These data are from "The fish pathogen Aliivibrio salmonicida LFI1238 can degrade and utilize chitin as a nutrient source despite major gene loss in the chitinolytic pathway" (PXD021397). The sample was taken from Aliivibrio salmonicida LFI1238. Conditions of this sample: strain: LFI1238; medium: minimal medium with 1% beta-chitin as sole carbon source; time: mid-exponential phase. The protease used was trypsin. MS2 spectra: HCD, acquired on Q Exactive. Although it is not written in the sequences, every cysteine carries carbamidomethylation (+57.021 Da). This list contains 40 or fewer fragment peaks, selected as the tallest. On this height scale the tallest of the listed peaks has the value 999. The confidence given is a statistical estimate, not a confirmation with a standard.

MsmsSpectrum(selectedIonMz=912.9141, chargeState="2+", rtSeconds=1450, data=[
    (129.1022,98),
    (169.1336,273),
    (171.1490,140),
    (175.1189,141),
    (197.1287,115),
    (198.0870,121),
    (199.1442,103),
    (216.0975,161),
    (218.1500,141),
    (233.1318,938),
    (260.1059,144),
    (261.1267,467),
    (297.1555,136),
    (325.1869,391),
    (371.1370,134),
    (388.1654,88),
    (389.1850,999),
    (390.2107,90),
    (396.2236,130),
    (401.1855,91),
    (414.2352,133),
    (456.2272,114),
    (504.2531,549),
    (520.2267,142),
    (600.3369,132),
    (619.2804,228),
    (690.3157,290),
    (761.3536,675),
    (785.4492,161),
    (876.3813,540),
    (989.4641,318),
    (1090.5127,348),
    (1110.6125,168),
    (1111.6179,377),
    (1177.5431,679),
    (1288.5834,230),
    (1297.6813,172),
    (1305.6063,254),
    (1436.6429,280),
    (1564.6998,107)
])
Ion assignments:
175.1189	y1
197.1287	b2-CH4SO
198.0870	internal QS-H2O
216.0975	internal QS
233.1318	a2
260.1059	internal QM
261.1267	b2
325.1869	b3-CH4SO
388.1654	internal QMQ
389.1850	b3
390.2107	y4
456.2272	b4-CH4SO
504.2531	y5
520.2267	b4
619.2804	y6
690.3157	y7
761.3536	y8
876.3813	y9
989.4641	y10
1090.5127	y11
1177.5431	y12
1288.5834	y13-NH3
1305.6063	y13
1436.6429	y14
1564.6998	y15
Hits:
1) M(ox)IQMQSTLDAADNSGAR (prob. 99%)
Error: -0.3 ppm
Share of listed intensity explained: 78%
Bond coverage: 13 of 16
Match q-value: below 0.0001
Species: Aliivibrio salmonicida
Measured neutral mass: 1823.814 Da
Apparently also in the isolation window: VVNTLGEPIDGKGPIDAK, 2+, precursor 912.00. Ions: b2 199.1442, y2 218.1500, b4 414.2352, y6 600.3369, y8 785.4492, y11 1110.6125